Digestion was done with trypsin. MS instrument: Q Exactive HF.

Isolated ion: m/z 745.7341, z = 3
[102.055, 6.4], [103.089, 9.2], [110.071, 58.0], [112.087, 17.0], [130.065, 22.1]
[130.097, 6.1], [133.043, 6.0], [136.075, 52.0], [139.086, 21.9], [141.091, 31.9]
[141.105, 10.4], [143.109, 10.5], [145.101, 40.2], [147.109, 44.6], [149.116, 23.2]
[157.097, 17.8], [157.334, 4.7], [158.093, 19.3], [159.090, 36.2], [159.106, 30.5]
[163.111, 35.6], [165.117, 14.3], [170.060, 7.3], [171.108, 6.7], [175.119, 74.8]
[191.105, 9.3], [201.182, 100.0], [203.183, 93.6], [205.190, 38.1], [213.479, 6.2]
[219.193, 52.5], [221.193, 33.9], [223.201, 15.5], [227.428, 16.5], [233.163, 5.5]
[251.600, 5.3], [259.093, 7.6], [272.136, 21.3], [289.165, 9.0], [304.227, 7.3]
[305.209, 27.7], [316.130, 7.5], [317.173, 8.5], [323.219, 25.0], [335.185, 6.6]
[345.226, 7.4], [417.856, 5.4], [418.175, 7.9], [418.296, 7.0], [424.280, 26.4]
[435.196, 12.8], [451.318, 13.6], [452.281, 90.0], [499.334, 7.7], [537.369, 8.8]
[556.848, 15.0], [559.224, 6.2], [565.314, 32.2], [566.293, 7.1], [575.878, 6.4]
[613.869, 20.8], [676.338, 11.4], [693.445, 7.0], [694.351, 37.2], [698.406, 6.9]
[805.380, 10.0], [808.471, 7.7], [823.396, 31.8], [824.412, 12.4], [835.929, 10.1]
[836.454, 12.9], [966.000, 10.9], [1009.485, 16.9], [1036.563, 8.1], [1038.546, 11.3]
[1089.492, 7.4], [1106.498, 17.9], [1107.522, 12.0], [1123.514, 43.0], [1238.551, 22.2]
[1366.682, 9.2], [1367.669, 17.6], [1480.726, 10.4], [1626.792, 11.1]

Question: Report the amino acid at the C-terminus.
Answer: Arginine, i.e. R.

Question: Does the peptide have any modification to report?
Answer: Yes, this peptide carries an iTRAQ 8-plex tag on the N-terminus and an iTRAQ 8-plex tag on K3.

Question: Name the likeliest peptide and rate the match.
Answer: [+304.2054]-FIK[+304.2054]DNWEELYNR - almost certain

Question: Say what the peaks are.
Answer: 102.06: immonium E | 112.09: immonium R-NH3 | 136.08: immonium Y | 158.09: y1-NH3 | 159.09: immonium W | 175.12: y1 | 272.14: y2-NH3 | 289.17: y2 | 424.28: a1 | 435.20: y3-NH3 | 452.28: b1 | 499.33: b3^2+ | 537.37: a2 | 556.85: b4^2+ | 565.31: y4 | 613.87: b5^2+ | 676.34: y5-H2O | 694.35: y5 | 698.41: b6-NH3^2+ | 805.38: y6-H2O | 823.40: y6 | 835.93: y10^2+ | 1009.49: y7 | 1106.50: y8-NH3 | 1123.51: y8 | 1238.55: y9

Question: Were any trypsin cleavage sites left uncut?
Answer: Count: 1. Location: after K3.

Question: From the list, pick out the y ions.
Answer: y1, y2, y4, y5, y6, y7, y8, y9 and y10.